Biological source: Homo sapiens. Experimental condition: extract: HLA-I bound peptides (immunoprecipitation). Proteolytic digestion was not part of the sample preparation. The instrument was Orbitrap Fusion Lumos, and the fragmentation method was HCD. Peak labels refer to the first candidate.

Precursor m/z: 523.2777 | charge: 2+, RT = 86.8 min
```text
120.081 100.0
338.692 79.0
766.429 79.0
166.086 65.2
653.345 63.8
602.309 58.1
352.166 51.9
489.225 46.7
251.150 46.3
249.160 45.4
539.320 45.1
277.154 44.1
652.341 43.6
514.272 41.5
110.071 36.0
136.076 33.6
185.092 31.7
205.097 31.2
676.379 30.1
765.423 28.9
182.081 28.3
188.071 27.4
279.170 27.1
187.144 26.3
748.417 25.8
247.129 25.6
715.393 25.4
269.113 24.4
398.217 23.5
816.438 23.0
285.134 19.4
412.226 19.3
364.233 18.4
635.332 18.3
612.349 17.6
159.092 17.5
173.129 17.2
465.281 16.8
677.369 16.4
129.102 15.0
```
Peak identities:
m/z 205.10: y(1)+ +W
m/z 352.17: y(2)+ +F
m/z 489.23: y(3)+ +H
m/z 602.31: y(4)+ +L
m/z 715.39: y(5)+ +L
m/z 816.44: y(6)+ +T
m/z 539.32: b(5)-H2O+
m/z 676.38: b(6)-H2O+
m/z 338.69: b(6)-H2O++
m/z 412.23: b(7)-H2O++
m/z 514.27: p-H2O++
m/z 251.15: LH internal
m/z 285.13: HF internal
m/z 364.23: LLH internal
m/z 398.22: LHF internal
m/z 465.28: TLLH internal
m/z 110.07: imm H
m/z 120.08: imm F
m/z 159.09: imm W
Proposed peptides:
1. QTTLLHFW [near certain]
Mods: none
Molecular formula: C51H72N12O12
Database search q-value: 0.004
From protein: Islet cell autoantigen 1 (ICA1, Q05084)
Protein positions: 235-242
Organism: Homo sapiens
Neutral mass: 1044.541 Da
Residues whose order the peaks leave open: Q1-T2